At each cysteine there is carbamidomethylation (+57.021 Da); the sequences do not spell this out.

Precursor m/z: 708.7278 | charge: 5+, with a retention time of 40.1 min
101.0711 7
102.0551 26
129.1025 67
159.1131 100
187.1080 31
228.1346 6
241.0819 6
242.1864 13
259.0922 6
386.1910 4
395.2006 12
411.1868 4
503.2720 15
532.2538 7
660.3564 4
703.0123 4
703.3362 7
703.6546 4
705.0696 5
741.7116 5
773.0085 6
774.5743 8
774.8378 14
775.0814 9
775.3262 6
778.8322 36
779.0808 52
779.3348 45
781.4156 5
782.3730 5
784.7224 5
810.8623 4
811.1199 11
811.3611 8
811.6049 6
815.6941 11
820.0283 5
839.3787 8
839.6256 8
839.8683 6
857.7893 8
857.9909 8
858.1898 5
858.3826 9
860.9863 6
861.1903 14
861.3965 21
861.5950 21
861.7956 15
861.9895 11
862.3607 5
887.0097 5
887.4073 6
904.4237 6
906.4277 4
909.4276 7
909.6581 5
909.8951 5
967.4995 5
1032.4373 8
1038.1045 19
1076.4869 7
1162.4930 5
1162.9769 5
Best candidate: SVIKPPTDEQQQRPQEEEEEEEDEKPQCK
Match probability: 90%
Formula: C145H231N41O60S
Error: +0.6 ppm
Intensity explained: 44%
Bond coverage: 12 of 28
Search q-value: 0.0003
Neutral mass: 3538.603 Da
Interpreted peaks:
101.0711	immonium Q
102.0551	immonium E
129.1025	y1-H2O
159.1131	a2
187.1080	b2
386.1910	y6-H2O(2+)
395.2006	y6(2+)
411.1868	internal PPTD
503.2720	b13(3+)
532.2538	y4
660.3564	y5
773.0085	y18(3+)
775.3262	y12(2+)
815.6941	y19(3+)
858.3826	y20(3+)
887.4073	y7-NH3
904.4237	y7
967.4995	b9
1038.1045	y25(3+)
1162.4930	y9

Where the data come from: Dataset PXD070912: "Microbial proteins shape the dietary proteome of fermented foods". Proteins were digested with trypsin. Fragmentation: HCD; instrument: Orbitrap Exploris 480.